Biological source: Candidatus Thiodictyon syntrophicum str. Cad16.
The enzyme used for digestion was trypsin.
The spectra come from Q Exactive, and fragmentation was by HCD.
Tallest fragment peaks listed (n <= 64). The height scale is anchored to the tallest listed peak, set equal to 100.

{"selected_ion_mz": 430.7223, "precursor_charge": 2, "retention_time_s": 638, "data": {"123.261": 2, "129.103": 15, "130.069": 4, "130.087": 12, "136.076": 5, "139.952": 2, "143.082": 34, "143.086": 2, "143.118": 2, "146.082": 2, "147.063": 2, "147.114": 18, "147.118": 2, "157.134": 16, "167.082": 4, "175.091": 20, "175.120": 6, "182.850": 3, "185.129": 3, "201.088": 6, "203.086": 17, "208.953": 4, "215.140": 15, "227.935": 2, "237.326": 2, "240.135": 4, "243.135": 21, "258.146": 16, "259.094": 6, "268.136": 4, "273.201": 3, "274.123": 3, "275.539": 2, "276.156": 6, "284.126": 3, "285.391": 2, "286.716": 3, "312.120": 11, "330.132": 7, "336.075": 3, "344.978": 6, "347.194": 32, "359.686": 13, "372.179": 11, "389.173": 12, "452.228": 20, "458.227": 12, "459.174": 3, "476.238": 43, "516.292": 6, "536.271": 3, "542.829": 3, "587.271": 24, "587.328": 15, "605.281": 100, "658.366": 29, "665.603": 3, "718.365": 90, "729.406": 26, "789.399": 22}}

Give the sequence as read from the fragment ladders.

The precursor at m/z 430.7223 with charge 2+ has a neutral mass of 859.430 Da.

y series, read from the C-terminus, starting from water plus a proton (19.018):
y1 147.114: +128.096 = K
y2 276.156: +129.042 = E
y3 347.194: +71.038 = A
y4 476.238: +129.044 = E
y5 605.281: +129.043 = E
y6 718.365: +113.084 = L/I
y7 789.399: +71.034 = A
Last y -> MH+ (whole peptide): 71.04 = A

The match is the peptide AAIEEAEK. Its calculated mass is 859.429 Da. Note that the steps do not separate L from I.

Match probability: 99%
Assignments: {"y5+": 605.281, "y6+": 718.365, "y4+": 476.238, "b2+": 143.082, "y3+": 347.194, "y5-H2O+": 587.271, "y7+": 789.399, "IE internal": 243.135, "y1+": 147.114, "AI-CO internal": 157.134, "y2-H2O+": 258.146, "y1-H2O+": 129.103, "IE-CO internal": 215.140, "y6++": 359.686, "y4-H2O+": 458.227, "y1-NH3+": 130.087, "EEA-H2O internal": 312.120, "IEE internal": 372.179, "EEA internal": 330.132, "EA internal": 201.088, "y2+": 276.156, "EE internal": 259.094, "AI internal": 185.129, "EEAE internal": 459.174}